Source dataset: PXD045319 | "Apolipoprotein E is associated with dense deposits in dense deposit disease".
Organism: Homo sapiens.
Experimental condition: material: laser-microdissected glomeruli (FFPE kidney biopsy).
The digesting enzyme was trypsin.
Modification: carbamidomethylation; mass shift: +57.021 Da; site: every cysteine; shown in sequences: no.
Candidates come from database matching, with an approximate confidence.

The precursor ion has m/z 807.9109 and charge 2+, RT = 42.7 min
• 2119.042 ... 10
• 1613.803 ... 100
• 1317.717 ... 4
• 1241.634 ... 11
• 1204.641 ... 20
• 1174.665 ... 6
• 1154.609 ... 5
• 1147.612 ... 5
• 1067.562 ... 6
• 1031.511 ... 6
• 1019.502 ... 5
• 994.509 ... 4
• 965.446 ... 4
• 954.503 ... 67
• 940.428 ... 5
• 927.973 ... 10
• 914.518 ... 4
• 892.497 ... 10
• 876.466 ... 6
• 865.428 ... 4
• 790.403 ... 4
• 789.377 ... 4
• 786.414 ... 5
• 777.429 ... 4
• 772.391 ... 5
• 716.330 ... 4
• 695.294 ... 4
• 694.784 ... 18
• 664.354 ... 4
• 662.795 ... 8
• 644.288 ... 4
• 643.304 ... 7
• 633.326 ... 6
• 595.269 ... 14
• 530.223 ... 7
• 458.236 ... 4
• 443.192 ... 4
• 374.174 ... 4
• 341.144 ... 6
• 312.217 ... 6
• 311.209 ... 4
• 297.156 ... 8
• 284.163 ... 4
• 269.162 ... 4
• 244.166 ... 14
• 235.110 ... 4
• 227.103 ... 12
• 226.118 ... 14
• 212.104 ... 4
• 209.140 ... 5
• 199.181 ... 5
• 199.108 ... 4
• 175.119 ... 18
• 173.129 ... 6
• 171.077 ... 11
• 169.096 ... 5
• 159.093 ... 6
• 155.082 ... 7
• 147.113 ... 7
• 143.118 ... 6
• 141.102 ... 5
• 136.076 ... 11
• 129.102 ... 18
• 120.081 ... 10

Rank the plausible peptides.
PEFSSIPAQISPEGR
Confidence: very high

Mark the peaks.
- 120.08: immonium F
- 175.12: y1
- 199.11: a2
- 227.10: b2
- 297.16: PAQ internal
- 374.17: b3
- 443.19: b4-18
- 458.24: y4
- 530.22: b5-18
- 643.30: b6-18
- 786.41: y7
- 954.50: y9
- 1154.61: y11
- 1241.63: y12